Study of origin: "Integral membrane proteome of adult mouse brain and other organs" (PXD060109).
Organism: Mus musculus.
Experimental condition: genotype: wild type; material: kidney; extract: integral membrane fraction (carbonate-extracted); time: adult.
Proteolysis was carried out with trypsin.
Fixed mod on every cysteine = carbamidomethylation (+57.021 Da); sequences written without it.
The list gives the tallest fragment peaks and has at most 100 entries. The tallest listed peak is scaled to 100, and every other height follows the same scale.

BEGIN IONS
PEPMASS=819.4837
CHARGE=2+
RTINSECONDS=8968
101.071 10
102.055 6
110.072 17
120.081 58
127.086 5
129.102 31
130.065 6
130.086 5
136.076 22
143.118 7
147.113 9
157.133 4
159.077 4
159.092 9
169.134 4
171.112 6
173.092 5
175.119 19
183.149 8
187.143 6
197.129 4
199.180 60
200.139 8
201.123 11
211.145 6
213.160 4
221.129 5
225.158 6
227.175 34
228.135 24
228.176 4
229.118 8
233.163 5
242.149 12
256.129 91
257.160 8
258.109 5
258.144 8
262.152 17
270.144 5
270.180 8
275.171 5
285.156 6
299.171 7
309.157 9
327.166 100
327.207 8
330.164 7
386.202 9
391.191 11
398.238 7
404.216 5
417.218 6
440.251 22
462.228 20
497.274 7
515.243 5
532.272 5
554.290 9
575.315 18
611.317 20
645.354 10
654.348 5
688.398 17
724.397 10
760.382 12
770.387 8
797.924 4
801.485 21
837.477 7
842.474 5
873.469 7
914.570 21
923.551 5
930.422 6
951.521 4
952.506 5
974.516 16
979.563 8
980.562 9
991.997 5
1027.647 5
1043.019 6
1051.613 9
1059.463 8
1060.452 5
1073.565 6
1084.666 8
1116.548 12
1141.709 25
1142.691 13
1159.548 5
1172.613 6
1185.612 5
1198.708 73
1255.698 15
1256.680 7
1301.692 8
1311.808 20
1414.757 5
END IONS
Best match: (fo)-NLALGGGLLLLLAESR
Probability correct: 90%
Modified residues: formylation on the N-terminus
Formula: C73H128N20O22
Calculated monoisotopic mass: 1636.9512 Da
Matched intensity: 55%
Cleavages seen: 14 of 15
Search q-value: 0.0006
Observed mass: 1636.953 Da
What each peak is: 102.06: immonium E; 143.12: internal LG-CO; 171.11: internal LG; 175.12: y1; 199.18: internal LL-CO; 227.18: internal LL; 228.14: a2; 242.15: internal ALG; 256.13: b2; 262.15: y2; 285.16: internal LGGG; 299.17: a3; 309.16: b3-H2O; 327.17: b3; 391.19: y3; 440.25: b4; 462.23: y4; 497.27: b5; 554.29: b6; 575.32: y5; 611.32: b7; 688.40: y6; 724.40: b8; 801.49: y7; 837.48: b9; 914.57: y8; 1027.65: y9; 1084.67: y10; 1141.71: y11; 1198.71: y12; 1311.81: y13